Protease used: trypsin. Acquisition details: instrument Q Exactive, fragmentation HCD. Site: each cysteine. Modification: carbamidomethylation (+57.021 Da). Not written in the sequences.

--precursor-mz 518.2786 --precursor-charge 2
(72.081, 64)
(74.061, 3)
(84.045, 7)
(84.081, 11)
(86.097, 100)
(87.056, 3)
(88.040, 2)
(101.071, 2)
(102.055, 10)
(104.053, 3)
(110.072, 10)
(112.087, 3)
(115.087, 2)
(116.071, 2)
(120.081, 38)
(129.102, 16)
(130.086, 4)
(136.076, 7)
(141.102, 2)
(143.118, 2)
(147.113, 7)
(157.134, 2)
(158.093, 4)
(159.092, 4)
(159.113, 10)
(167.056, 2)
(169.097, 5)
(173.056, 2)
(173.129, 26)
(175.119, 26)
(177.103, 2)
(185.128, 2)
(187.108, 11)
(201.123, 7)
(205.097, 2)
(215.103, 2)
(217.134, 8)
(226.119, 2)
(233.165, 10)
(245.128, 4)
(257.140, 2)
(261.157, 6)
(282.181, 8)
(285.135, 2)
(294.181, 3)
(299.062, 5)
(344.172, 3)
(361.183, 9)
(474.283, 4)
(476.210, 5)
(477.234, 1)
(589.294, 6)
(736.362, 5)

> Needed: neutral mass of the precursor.
The m/z less the proton mass (1.00728), all multiplied by 2, is 1034.543 Da.

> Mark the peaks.
175.119: y1 | 361.183: y3 | 476.210: y4 | 589.294: y5 | 736.362: y6 | 187.108: b2 | 158.093: y1-NH3 | 169.097: b2-H2O | 282.181: b3-H2O | 159.113: a2 | 173.129: int. SL-CO | 201.123: int. SL | 233.165: int. LF-CO | 261.157: int. LF | 72.081: V immonium | 86.097: L/I immonium | 88.040: D immonium | 112.087: R-NH3 immonium | 120.081: F immonium

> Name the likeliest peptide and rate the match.
VSLFIDADR [very strong, 99%]

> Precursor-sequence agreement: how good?
Calculation gives m/z 518.2771, hence an error of +2.9 ppm.

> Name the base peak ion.
The peak at m/z 86.097 comes from L/I immonium, that is, the immonium ion of leucine or isoleucine.

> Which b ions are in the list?
b2.

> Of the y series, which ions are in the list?
y1, y3, y4, y5 and y6.